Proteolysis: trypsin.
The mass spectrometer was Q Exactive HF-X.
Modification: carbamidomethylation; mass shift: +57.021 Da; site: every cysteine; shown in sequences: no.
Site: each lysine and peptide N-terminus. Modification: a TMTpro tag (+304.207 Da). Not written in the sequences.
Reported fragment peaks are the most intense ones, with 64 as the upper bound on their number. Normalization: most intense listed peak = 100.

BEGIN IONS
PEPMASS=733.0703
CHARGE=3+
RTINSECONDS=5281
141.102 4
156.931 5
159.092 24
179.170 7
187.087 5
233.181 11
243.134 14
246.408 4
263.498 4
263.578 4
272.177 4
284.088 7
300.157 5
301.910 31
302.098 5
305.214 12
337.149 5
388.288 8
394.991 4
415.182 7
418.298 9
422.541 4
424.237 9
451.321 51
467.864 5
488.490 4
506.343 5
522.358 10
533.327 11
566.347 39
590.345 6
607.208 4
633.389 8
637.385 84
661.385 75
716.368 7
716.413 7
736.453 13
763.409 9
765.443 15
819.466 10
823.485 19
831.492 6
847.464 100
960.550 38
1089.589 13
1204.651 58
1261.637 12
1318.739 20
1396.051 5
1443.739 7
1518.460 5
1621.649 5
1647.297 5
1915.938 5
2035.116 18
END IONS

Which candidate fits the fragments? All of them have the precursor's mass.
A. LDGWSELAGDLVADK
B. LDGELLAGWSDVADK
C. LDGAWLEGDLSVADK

C; LDGAWLEGDLSVADK. b and y ions matched: 7 for A, 7 for B and 13 for C.

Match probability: 0.99
Peak annotations: 159.092 imm. W | 243.134 internal LE | 284.088 internal EGD-18 | 300.157 internal LEG | 302.098 internal EGD | 305.214 cleaved tag | 415.182 internal LEGD | 418.298 b1 | 451.321 y1 | 533.327 b2 | 566.347 y2 | 590.345 b3 | 633.389 a4 | 637.385 y3 | 661.385 b4 | 736.453 y4 | 819.466 a5 | 823.485 y5 | 847.464 b5 | 960.550 b6 | 1089.589 b7 | 1261.637 b9 | 1443.739 b11-18